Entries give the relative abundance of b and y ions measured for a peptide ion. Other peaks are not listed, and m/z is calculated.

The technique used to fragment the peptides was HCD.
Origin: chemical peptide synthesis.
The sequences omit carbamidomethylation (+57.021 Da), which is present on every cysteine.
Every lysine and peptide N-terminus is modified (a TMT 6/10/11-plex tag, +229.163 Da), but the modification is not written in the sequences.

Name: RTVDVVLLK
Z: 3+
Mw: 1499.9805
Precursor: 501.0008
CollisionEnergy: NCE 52
mzs: [193.639,244.163,293.697,351.211,376.276,386.271,400.745,450.279,487.319,489.360,586.387,602.444,701.414,800.483,899.551]
intensities: [7.0,12.0,5.0,100.0,27.0,5.0,4.0,1.0,1.0,13.0,3.0,4.0,21.0,3.0,1.0]
label: ["b(1)²⁺","b(2)²⁺","b(3)²⁺","b(4)²⁺","y(1)","b(1)","b(5)²⁺","b(6)²⁺","b(2)","y(2)","b(3)","y(3)","b(4)","b(5)","b(6)"]

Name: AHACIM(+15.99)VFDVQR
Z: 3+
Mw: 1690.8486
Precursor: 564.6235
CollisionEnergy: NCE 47
mzs: [175.119,219.637,255.155,301.207,303.178,335.171,391.713,402.246,438.266,465.230,509.303,517.273,664.341,669.334,763.410,782.418]
intensities: [38.0,64.0,22.0,48.0,8.0,45.0,5.0,53.0,100.0,3.0,51.0,12.0,15.0,16.0,10.0,2.0]
label: ["y(1)","b(2)²⁺","b(3)²⁺","b(1)","y(2)","b(4)²⁺","b(5)²⁺","y(3)","b(2)","b(6)²⁺","b(3)","y(4)","y(5)","b(4)","y(6)","b(5)"]

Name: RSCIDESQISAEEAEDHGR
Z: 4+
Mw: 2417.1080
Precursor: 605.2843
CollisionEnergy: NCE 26
mzs: [175.119,185.103,232.140,242.617,307.138,342.657,369.199,407.178,431.226,471.699,484.226,495.747,507.218,539.263,603.293,613.269,659.835,684.306,703.351,738.869,803.391,813.349,861.445,867.912,942.391,990.488,1013.428,1077.520,1100.460,1205.578,1213.544]
intensities: [11.0,1.0,8.0,4.0,2.0,6.0,41.0,3.0,29.0,3.0,15.0,19.0,3.0,32.0,100.0,17.0,27.0,29.0,24.0,11.0,16.0,23.0,5.0,7.0,17.0,3.0,16.0,3.0,17.0,7.0,2.0]
label: ["y(1)","y(3)²⁺","y(2)","y(4)²⁺","y(5)²⁺","y(6)²⁺","y(3)","y(7)²⁺","b(5)²⁺","y(8)²⁺","y(4)","b(6)²⁺","y(9)²⁺","b(7)²⁺","b(8)²⁺","y(5)","b(9)²⁺","y(6)","b(10)²⁺","b(11)²⁺","b(12)²⁺","y(7)","b(5)","b(13)²⁺","y(8)","b(6)","y(9)","b(7)","y(10)","b(8)","y(11)"]

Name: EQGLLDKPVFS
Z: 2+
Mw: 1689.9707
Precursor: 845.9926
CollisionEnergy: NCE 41
mzs: [253.118,359.213,449.239,487.271,544.293,621.877,657.377,670.403,719.937,770.461,793.471,806.497,885.488,921.524,1034.608,1204.714,1242.746]
intensities: [7.0,69.0,7.0,43.0,63.0,31.0,56.0,13.0,8.0,25.0,2.0,30.0,100.0,5.0,3.0,2.0,1.0]
label: ["y(2)","b(1)","y(4)","b(2)","b(3)","b(7)²⁺","b(4)","b(8)²⁺","b(9)²⁺","b(5)","b(10)²⁺","y(5)","b(6)","y(6)","y(7)","y(9)","b(7)"]

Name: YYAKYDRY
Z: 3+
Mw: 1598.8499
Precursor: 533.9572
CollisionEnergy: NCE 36
mzs: [182.081,338.182,393.234,453.209,492.800,522.787,556.297,574.331,604.319,616.273,627.334,631.845,1044.568,1207.631]
intensities: [15.0,52.0,19.0,4.0,53.0,14.0,19.0,15.0,35.0,7.0,9.0,100.0,5.0,4.0]
label: ["y(1)","y(2)","b(1)","y(3)","b(4)²⁺","y(6)²⁺","b(2)","b(5)²⁺","y(7)²⁺","y(4)","b(3)","b(6)²⁺","y(6)","y(7)"]

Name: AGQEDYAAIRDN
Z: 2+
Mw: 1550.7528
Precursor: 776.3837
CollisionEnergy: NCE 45
mzs: [133.061,248.088,301.207,358.229,404.189,486.287,517.273,588.310,615.330,659.347,730.357,822.410,893.420,937.437,964.457,1035.495,1066.480,1251.560]
intensities: [2.0,1.0,43.0,29.0,14.0,31.0,7.0,8.0,16.0,6.0,100.0,33.0,24.0,6.0,17.0,7.0,2.0,2.0]
label: ["y(1)","y(2)","b(1)","b(2)","y(3)","b(3)","y(4)","y(5)","b(4)","y(6)","b(5)","y(7)","b(6)","y(8)","b(7)","b(8)","y(9)","y(11)"]

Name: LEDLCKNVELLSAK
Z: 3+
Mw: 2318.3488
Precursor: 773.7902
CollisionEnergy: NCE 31
mzs: [343.254,376.276,447.313,472.297,534.345,587.324,609.352,647.429,666.373,700.408,715.908,730.466,760.513,780.429,810.481,836.971,860.439,867.023,889.556,893.513,924.537,937.029,972.547,988.624,989.058,1102.667]
intensities: [30.0,40.0,40.0,25.0,100.0,100.0,30.0,60.0,65.0,10.0,85.0,15.0,45.0,100.0,15.0,80.0,5.0,85.0,40.0,60.0,20.0,20.0,10.0,10.0,25.0,10.0]
label: ["b(1)","y(1)","y(2)","b(2)","y(3)","b(3)","b(6)²⁺","y(4)","b(7)²⁺","b(4)","b(8)²⁺","y(9)²⁺","y(5)","b(9)²⁺","y(10)²⁺","b(10)²⁺","b(5)","y(11)²⁺","y(6)","b(11)²⁺","y(12)²⁺","b(12)²⁺","b(13)²⁺","y(7)","y(13)²⁺","y(8)"]

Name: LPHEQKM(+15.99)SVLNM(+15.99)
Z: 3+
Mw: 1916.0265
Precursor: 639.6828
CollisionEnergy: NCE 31
mzs: [166.053,280.096,289.187,343.254,353.708,393.180,417.737,577.366,596.366,669.884,706.409,713.400,762.934,819.476,876.498]
intensities: [100.0,83.3,16.7,50.0,33.3,33.3,25.0,41.7,41.7,16.7,8.3,25.0,75.0,66.7,33.3]
label: ["y(1)","y(2)","b(3)²⁺","b(1)","b(4)²⁺","y(3)","b(5)²⁺","b(3)","b(6)²⁺","b(7)²⁺","b(4)","b(8)²⁺","b(9)²⁺","b(10)²⁺","b(11)²⁺"]

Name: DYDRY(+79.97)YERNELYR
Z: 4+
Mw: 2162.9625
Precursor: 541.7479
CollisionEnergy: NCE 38
mzs: [175.119,338.182,345.197,390.198,425.730,451.266,490.251,490.880,508.260,511.713,514.568,528.894,571.783,571.908,580.309,593.244,607.265,609.603,623.287,657.766,663.958,693.298,694.352]
intensities: [97.0,66.0,100.0,17.0,37.0,61.0,13.0,34.0,25.0,23.0,67.0,21.0,39.0,57.0,26.0,15.0,83.0,29.0,61.0,40.0,32.0,38.0,39.0]
label: ["y(1)","y(2)","b(1)","b(4)²⁺","y(6)²⁺","y(3)","y(7)²⁺","b(8)³⁺","b(2)","b(5)²⁺","y(10)³⁺","b(9)³⁺","y(8)²⁺","b(10)³⁺","y(4)","b(6)²⁺","y(12)³⁺","b(11)³⁺","b(3)","b(7)²⁺","b(12)³⁺","y(9)²⁺","y(5)"]